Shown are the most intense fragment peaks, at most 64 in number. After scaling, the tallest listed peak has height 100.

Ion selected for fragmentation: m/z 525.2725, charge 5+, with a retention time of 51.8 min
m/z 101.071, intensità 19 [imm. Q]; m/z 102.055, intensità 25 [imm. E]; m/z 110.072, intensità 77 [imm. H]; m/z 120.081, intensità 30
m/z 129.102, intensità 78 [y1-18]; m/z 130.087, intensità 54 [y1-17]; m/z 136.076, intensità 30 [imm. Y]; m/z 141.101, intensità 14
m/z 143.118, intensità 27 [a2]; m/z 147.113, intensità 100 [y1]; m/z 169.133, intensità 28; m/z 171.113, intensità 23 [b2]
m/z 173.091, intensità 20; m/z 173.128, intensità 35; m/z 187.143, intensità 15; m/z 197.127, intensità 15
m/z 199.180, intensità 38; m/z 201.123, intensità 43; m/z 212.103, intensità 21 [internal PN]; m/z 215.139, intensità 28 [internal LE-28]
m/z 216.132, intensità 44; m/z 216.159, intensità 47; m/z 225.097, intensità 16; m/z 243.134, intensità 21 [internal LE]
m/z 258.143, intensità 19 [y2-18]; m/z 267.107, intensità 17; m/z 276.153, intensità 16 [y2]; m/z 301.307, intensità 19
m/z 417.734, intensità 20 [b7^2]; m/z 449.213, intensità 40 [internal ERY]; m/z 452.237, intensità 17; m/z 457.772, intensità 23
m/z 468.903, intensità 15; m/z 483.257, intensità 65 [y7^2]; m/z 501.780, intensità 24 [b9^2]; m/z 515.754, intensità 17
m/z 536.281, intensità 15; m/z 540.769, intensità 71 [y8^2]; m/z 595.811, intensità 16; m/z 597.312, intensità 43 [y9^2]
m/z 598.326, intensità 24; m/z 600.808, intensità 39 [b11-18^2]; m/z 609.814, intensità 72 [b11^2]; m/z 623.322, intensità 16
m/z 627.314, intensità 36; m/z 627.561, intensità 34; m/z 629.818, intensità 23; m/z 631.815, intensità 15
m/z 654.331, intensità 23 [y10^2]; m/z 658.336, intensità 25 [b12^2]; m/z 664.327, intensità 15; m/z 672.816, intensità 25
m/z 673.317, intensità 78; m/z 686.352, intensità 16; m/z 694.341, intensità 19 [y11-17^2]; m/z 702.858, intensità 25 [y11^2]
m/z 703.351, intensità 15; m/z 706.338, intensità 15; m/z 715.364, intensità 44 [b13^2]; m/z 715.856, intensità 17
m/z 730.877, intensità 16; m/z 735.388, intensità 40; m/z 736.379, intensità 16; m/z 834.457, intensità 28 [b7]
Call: VAEQLRHPASEPNLDLERYQEK 90%
Molecular formula: C113H180N34O38; Calculated mass: 2621.3198 Da; Precursor mass error: +2.4 ppm; Cleavages seen: 10 of 21; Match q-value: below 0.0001; Taxon: Mus musculus; Measured neutral mass: 2621.326 Da

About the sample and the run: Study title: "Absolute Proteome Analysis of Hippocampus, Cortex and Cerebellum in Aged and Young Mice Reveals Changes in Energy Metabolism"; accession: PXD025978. This one is from Mus musculus. The sample: strain: C57BL/10J; extract: SDS lysate, MED FASP LysC and trypsin digest. The protease here was trypsin. These are HCD spectra acquired on Q Exactive HF.